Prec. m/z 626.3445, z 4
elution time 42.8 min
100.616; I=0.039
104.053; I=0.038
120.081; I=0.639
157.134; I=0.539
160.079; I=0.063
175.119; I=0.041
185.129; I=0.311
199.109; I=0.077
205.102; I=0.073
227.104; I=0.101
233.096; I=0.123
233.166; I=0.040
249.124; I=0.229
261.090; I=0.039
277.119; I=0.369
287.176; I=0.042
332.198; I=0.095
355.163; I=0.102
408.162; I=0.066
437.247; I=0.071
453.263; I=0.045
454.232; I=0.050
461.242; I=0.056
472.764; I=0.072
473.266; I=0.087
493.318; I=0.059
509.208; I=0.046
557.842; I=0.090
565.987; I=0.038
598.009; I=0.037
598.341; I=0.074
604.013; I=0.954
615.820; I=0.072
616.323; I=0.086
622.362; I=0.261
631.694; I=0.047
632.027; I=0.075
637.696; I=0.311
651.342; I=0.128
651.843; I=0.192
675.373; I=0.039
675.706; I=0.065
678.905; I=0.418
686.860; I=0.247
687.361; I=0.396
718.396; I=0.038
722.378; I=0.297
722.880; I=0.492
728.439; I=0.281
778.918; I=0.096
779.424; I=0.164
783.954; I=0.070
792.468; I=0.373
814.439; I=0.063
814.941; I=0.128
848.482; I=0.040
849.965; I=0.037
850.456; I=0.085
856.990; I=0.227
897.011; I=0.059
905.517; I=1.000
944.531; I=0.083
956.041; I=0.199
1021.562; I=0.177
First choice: ALFEMTPEQVIEEVKISGLRGR (99%)
Chemical formula: C110H184N30O34S | Calculated mass: 2501.3312 Da | Mass error: +7.1 ppm | Backbone bonds with an ion: 13 of 21 | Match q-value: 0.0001 | Protein match: NADH-quinone oxidoreductase subunit F (SAMN02745219_03254, A0A1M6LVU7) | Position in protein: 199-220 | Order not fixed by the main ion series: A1-L2, V14-G21
Identified fragments: y16^2 = 905.52, y16^3 = 604.01, F immonium = 120.08, a2 = 157.13, y12^2 = 678.91, y14^2 = 792.47, internal-FE = 277.12, b2 = 185.13, y17^3 = 637.70, y13^2 = 728.44, y11^2 = 622.36, internal-FE-CO = 249.12, y15^2 = 856.99, y17^2 = 956.04, y18^2 = 1021.56, internal-MT = 233.10, internal-PEQ = 355.16, internal-PE = 227.10, b3 = 332.20, y10^2 = 557.84, internal-TP = 199.11, internal-MT-CO = 205.10, y14-NH3^2 = 783.95, internal-FEM = 408.16, y9^2 = 493.32, y16-NH3^2 = 897.01, b4 = 461.24, internal-PEQV = 454.23, internal-FEMT = 509.21, y1 = 175.12, y15-NH3^2 = 848.48, internal-EM = 261.09, M immonium = 104.05

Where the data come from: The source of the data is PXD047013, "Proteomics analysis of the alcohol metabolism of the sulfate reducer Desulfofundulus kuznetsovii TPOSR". Sample source (organism): Desulfofundulus sp. TPOSR. Recorded for this sample: strain: TPOSR (DSM 110707); genome: GCF_011393055.1; material: cells; treatment: lactate (20 mM) as electron donor; time: mid-exponential phase. Proteins were digested with trypsin. The measurements used Orbitrap Exploris 480 as the mass spectrometer and HCD for fragmentation.